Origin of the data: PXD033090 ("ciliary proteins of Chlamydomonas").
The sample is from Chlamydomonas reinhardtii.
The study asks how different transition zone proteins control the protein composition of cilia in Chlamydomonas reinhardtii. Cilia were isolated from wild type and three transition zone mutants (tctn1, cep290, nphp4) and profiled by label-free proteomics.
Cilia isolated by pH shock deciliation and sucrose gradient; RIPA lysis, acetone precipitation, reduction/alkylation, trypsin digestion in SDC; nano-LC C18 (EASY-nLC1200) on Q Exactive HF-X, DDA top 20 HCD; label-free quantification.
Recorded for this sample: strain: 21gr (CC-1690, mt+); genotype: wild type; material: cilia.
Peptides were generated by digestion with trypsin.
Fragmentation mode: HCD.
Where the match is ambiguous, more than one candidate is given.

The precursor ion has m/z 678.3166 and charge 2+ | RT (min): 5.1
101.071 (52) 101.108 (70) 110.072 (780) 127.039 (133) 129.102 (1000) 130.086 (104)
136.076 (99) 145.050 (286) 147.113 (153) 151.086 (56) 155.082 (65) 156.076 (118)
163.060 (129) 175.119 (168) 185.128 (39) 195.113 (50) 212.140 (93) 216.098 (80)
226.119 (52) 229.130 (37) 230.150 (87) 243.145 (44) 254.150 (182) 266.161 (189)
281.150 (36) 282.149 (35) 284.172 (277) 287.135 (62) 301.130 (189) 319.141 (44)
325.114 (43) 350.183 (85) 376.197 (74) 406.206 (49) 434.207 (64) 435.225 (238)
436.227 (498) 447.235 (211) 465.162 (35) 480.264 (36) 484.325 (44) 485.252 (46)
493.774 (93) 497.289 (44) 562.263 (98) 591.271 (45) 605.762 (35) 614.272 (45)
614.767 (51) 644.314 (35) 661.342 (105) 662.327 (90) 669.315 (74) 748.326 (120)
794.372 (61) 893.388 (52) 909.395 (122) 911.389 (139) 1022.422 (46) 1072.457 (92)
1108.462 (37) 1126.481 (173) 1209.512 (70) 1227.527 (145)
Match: KTSQYADDYHK, probability 0.99
Mods: none
Elemental formula: C59H86N16O21
Monoisotopic mass: 1354.6153 Da
Explained intensity: 59%
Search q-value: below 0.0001
Measured neutral mass: 1354.619 Da
Residues whose order the peaks leave open: S3-Q4, A6-D7
Ions assigned:
101.071 → immonium Q
101.108 → a(1)
110.072 → immonium H
129.102 → y(1)-H2O
130.086 → y(1)-NH3
136.076 → immonium Y
147.113 → y(1)
212.140 → b(2)-H2O
216.098 → int SQ
230.150 → b(2)
266.161 → y(2)-H2O
284.172 → y(2)
301.130 → int YH
447.235 → y(3)
465.162 → int YADD
562.263 → y(4)
591.271 → b(5)-NH3
614.272 → y(10)^2
669.315 → prec-H2O^2
748.326 → y(6)
794.372 → b(7)
909.395 → b(8)
911.389 → y(7)
1022.422 → y(8)-NH3
1072.457 → b(9)
1108.462 → y(9)-H2O
1126.481 → y(9)
1209.512 → b(10)
1227.527 → y(10)